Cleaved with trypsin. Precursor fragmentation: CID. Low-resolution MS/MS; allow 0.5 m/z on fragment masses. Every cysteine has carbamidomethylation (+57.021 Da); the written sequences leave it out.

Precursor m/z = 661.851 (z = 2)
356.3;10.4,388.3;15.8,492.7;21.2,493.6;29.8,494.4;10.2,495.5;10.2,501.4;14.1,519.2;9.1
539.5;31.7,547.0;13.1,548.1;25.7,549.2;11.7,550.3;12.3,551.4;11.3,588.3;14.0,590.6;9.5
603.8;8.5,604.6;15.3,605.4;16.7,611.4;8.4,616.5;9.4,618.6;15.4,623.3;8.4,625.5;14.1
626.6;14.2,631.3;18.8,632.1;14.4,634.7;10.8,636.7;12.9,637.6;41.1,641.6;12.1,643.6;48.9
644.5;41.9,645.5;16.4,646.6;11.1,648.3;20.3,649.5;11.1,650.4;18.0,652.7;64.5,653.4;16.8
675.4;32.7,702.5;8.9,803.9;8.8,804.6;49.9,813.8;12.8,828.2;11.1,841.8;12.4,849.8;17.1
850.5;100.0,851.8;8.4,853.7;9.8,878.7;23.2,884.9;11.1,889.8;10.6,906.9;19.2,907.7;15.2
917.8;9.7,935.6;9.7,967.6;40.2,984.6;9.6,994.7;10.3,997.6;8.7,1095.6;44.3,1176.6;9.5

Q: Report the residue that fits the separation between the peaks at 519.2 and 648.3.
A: Peak-to-peak difference 129.1; matches glutamate (E), residue mass 129.0.

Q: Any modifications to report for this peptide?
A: No.

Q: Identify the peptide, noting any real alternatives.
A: LNQYESSLIQK (99%)

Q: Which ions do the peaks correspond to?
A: 356.3 [b3], 388.3 [y3], 501.4 [y4], 519.2 [b4], 539.5 [y9-H2O^2], 588.3 [y5], 605.4 [y10^2], 631.3 [b5-NH3], 648.3 [b5], 649.5 [b5+i], 652.7 [precursor-H2O^2], 675.4 [y6], 804.6 [y7], 935.6 [b8], 967.6 [y8], 1095.6 [y9], 1176.6 [b10]

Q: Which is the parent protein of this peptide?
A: N5-carboxyaminoimidazole ribonucleotide mutase (purE, A0A0H3K7Y1), residues 141 to 151.